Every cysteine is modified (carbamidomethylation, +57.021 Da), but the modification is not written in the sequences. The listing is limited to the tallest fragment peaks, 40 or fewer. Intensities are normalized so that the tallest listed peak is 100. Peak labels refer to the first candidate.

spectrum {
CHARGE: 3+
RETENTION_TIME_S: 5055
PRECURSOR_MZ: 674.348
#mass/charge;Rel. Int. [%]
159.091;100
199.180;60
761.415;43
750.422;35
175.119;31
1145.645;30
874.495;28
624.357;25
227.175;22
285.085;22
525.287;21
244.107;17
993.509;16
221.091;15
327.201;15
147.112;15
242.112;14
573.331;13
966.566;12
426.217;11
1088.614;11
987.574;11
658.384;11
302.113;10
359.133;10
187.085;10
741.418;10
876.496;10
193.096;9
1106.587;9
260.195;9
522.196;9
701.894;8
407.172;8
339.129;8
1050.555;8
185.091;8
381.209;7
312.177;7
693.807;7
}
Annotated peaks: 175.119 y1, 312.177 y2, 426.217 y3, 525.287 y4, 624.357 y5, 761.415 y6, 381.209 y6 2+, 874.495 y7, 987.574 y8, 1088.614 y9, 1145.645 y10, 573.331 y10 2+, 658.384 y12 2+, 701.894 y13 2+, 750.422 y14 2+, 221.091 b2, 407.172 b3, 522.196 b4, 741.418 y14-H2O 2+, 193.096 a2, 185.091 internal PS, 199.180 internal LL-CO, 227.175 internal LL, 242.112 internal PSG, 244.107 internal GW, 302.113 internal WD, 359.133 internal GWD, 159.091 immonium W
Candidate sequences:
- YGWDPSGIGTLLHVVNHR (confidence 0.99)
PTMs: none
Explained intensity: 81%
Protein match: Uncharacterized protein (NITMOv2_4505, A0A0K2GJ28)
Protein positions: 276-293
Species: Nitrospira moscoviensis
Stretches of unproven order: Y1-G2, G7-I8

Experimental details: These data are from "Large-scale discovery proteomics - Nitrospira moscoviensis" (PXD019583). The specimen is from Nitrospira moscoviensis. Conditions of this sample: run type: fraction series; strain: M-1; genome: NZ_CP011801.1; material: cells; medium: NOB mineral salts medium with nitrite; setting: membrane bioreactor, steady state; extract: soluble protein fraction, high pH reversed-phase fractionated; fraction: high pH fraction 8. Digest: trypsin. The instrument used was Q Exactive.